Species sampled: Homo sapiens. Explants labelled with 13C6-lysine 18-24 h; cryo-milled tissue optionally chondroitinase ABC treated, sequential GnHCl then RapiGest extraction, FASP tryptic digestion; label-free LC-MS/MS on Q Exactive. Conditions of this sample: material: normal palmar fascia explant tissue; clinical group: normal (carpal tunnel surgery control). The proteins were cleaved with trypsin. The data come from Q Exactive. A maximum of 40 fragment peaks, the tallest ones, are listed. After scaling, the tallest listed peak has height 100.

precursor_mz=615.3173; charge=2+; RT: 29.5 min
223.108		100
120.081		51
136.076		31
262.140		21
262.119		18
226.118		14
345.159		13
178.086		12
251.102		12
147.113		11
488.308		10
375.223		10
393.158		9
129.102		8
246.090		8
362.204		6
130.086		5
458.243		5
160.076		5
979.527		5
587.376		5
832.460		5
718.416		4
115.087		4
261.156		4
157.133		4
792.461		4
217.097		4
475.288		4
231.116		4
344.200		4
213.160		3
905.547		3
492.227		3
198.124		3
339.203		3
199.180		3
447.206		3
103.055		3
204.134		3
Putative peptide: SYFNMVLIDK (99%)
Monoisotopic mass: 1228.6162 Da; Mass error: +3.1 ppm; Explained intensity: 81%; Species: Homo sapiens; Observed mass: 1228.620 Da
Fragment ions: 120.081 is imm F, 129.102 is y1-18, 130.086 is y1-17, 136.076 is imm Y, 147.113 is y1, 213.160 is internal VL, 223.108 is a2, 231.116 is internal MV, 246.090 is internal NM, 251.102 is b2, 262.119 is internal FN, 262.140 is y2, 344.200 is internal MVL, 345.159 is internal NMV, 375.223 is y3, 393.158 is internal FNM, 458.243 is internal NMVL, 488.308 is y4, 492.227 is internal FNMV, 587.376 is y5, 718.416 is y6, 832.460 is y7, 979.527 is y8
Probable second peptide in the scan: VPQIAFVITGGK (2+, m/z 615.37): 204.134 is y2, 261.156 is y3, 362.204 is y4, 475.288 is y5, 792.461 is y8, 905.547 is y9